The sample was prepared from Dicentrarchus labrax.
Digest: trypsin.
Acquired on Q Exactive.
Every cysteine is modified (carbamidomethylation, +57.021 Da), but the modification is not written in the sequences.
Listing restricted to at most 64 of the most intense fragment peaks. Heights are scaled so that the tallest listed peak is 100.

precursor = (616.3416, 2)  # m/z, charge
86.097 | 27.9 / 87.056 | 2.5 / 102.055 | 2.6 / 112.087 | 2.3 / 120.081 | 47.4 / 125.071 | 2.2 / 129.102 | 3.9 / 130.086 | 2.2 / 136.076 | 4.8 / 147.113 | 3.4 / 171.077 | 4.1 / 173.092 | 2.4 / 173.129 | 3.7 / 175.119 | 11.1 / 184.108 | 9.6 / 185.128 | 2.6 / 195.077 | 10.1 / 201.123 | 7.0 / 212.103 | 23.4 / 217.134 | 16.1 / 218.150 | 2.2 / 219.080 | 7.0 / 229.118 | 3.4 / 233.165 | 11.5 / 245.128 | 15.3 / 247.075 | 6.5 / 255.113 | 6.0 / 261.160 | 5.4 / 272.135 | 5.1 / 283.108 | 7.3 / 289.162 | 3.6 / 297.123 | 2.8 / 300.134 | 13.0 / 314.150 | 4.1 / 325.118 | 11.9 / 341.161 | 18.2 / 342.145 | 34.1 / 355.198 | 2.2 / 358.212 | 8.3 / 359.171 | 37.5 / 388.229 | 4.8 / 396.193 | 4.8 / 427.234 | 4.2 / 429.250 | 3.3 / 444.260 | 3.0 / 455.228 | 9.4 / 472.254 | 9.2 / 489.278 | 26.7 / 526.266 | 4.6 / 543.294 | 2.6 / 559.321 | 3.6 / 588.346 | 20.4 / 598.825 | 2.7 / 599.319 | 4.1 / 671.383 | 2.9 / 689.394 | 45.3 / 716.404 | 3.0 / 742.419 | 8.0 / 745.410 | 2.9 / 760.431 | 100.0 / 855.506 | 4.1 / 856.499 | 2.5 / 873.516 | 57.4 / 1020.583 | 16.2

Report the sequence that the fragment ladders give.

The precursor ion at m/z 616.3416 carries charge 2+, so its neutral mass is 1230.669 Da.

We read the y series from the C-terminus, starting from water plus a proton (19.018):
y1 175.119: +156.101 = R
y2 289.162: +114.043 = N
y3 388.229: +99.067 = V
y4 489.278: +101.049 = T
y5 588.346: +99.068 = V
y6 689.394: +101.048 = T
y7 760.431: +71.037 = A
y8 873.516: +113.085 = L/I
y9 1020.583: +147.067 = F
Whole peptide (MH+) minus the last y ion: 211.09 = perhaps N + P (order unknown)

b-ion series, N-terminus onward, starting at 1.007 (a proton):
b2 212.103: +211.096 = perhaps N + P (order unknown)
b3 359.171: +147.068 = F
b4 472.254: +113.083 = L/I
b5 543.294: +71.040 = A

Sequence with mass gaps: (211.096 Da)FLATVTVNR. Read L as L or I.

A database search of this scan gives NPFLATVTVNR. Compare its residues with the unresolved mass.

- NP: calculated 211.096, observed 211.096
The peptide's calculated mass is 1230.672 Da.

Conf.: 99%
Annotation: imm. L/I at 86.097, a1 at 87.056, imm. R-NH3 at 112.087, imm. F at 120.081, AT internal at 173.092, TV-CO internal at 173.129, y1 at 175.119, a2 at 184.108, LA internal at 185.128, b2-NH3 at 195.077, TV internal at 201.123, b2 at 212.103, PF-CO internal at 217.134, FL-CO internal at 233.165, PF internal at 245.128, FL internal at 261.160, y2-NH3 at 272.135, y2 at 289.162, b3-H2O at 341.161, b3-NH3 at 342.145, PFL internal at 358.212, b3 at 359.171, y3 at 388.229, PFLA internal at 429.250, a4 at 444.260, b4-NH3 at 455.228, b4 at 472.254, y4 at 489.278, b5-NH3 at 526.266, b5 at 543.294, y10++ at 559.321, y5 at 588.346, y6-H2O at 671.383, y6 at 689.394, y7-H2O at 742.419, y7 at 760.431, y8-H2O at 855.506, y8 at 873.516, y9 at 1020.583